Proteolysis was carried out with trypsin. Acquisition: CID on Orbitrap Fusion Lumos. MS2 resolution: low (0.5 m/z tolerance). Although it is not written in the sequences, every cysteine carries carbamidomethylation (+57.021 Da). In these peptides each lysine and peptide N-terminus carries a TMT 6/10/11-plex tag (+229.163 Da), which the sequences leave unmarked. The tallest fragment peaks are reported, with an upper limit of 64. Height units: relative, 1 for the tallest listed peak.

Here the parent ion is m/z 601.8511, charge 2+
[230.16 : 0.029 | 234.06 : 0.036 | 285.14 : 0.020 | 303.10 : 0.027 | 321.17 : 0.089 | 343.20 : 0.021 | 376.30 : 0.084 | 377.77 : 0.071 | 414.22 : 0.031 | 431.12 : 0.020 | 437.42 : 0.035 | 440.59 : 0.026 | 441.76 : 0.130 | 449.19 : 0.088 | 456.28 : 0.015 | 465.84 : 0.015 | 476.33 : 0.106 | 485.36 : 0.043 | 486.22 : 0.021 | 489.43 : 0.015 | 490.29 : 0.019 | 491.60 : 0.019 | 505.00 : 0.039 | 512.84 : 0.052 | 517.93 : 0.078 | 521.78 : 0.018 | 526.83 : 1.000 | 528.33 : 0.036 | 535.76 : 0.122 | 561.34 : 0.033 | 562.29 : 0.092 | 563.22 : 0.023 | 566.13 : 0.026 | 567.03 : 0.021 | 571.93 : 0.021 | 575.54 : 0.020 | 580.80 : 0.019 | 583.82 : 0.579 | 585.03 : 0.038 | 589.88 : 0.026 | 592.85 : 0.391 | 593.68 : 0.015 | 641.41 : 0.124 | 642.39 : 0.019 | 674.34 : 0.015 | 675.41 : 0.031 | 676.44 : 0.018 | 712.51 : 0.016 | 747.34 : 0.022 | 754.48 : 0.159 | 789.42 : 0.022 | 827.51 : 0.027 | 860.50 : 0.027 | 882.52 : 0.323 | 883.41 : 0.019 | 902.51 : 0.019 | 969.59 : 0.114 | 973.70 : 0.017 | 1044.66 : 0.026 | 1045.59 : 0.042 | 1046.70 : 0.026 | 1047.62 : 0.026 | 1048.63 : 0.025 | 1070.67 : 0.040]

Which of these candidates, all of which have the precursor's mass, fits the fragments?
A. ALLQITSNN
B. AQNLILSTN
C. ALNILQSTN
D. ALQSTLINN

C, which is ALNILQSTN. Ion matches (b and y): 5 for A, 6 for B, 14 for C and 4 for D.

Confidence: high
Fragment matches:
| m/z | ion |
|---|---|
| 592.85 | parent-H2O^2+ |
| 882.52 | b6 |
| 754.48 | b5 |
| 641.41 | b4 |
| 969.59 | b7 |
| 562.29 | y5 |
| 321.17 | y3 |
| 449.19 | y4 |
| 1070.67 | b8 |
| 528.33 | b3 |
| 234.06 | y2 |
| 414.22 | b2 |
| 675.41 | y6 |
| 303.10 | y3-H2O |
| 563.22 | y5 isotope |
| 789.42 | y7 |
| 431.12 | y4-H2O |
| 642.39 | b4 isotope |
| 883.41 | b6 isotope |
| 676.44 | y6 isotope |